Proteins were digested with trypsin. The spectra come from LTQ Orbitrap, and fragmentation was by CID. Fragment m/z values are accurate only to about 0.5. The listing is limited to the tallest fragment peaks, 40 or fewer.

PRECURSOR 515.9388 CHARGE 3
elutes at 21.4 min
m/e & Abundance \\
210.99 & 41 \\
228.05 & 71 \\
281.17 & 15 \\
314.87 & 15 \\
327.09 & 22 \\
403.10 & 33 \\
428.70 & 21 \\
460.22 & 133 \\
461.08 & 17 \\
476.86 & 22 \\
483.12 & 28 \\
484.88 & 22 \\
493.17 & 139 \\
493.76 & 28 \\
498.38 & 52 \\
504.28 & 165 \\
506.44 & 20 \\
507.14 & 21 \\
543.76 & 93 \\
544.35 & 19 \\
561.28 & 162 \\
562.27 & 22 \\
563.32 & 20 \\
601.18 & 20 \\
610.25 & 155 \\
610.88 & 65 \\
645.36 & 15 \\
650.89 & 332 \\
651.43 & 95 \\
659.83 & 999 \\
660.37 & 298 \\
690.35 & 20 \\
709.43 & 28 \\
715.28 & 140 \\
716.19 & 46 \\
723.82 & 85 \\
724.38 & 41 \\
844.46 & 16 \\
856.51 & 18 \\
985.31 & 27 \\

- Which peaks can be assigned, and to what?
  403.10 [y3 +IDR], 460.22 [y4 +G], 561.28 [y5 +T], 690.35 [y6 +E], 610.25 [y10^2+], 659.83 [y11^2+ +V], 723.82 [y12^2+ +Q], 228.05 [b2 +VQ], 327.09 [b3 +V], 483.12 [b4 +R], 709.43 [b6 +PE], 856.51 [b7 +F], 428.70 [b7^2+], 985.31 [b8 +E], 493.17 [b8^2+], 543.76 [b9^2+ +T], 601.18 [y10-H2O^2+], 650.89 [y11-H2O^2+], 210.99 [b2-NH3], 715.28 [y12-NH3^2+ or y12-H2O^2+], 461.08 [y4 13C]

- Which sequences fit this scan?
  VQVRPEFETGIDR
Confidence in the match: 99%
Could also be: n/a

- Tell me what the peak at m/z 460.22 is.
  What appears at m/z 460.22 is y4, namely the last 4 residues (GIDR), charge 1+.

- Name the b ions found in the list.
  b2, b3, b4, b6, b7, b8 and b9.

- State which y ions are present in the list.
  y3, y4, y5, y6, y10, y11 and y12.

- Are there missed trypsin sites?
  There are none.